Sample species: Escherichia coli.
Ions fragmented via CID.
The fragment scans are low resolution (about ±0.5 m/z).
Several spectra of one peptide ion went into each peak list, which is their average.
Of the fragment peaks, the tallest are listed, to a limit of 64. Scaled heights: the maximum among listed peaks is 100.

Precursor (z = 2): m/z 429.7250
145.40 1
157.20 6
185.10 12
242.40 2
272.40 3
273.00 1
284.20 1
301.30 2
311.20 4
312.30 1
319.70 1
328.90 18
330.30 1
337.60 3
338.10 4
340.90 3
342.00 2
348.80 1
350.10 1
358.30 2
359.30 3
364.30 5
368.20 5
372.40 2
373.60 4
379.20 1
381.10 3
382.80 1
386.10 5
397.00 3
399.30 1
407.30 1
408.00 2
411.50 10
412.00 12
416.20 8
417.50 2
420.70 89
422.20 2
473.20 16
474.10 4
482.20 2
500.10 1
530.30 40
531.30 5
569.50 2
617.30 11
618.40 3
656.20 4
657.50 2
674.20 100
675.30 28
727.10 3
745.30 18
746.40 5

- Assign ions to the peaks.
  m/z 359.30: y3+
m/z 416.20: y4+
m/z 473.20: y5+
m/z 530.30: y6+
m/z 617.30: y7+
m/z 674.20: y8+
m/z 337.60: y8++
m/z 745.30: y9+
m/z 185.10: b2+
m/z 386.10: b5+
m/z 311.20: b4-H2O+
m/z 368.20: b5-H2O+
m/z 328.90: y8-H2O++ or b4+
m/z 420.70: precursor-H2O++
m/z 474.10: y5+ isotope
m/z 531.30: y6+ isotope
m/z 618.40: y7+ isotope
m/z 675.30: y8+ isotope
m/z 746.40: y9+ isotope

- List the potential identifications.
  IAGSGGGSPR, probability 99%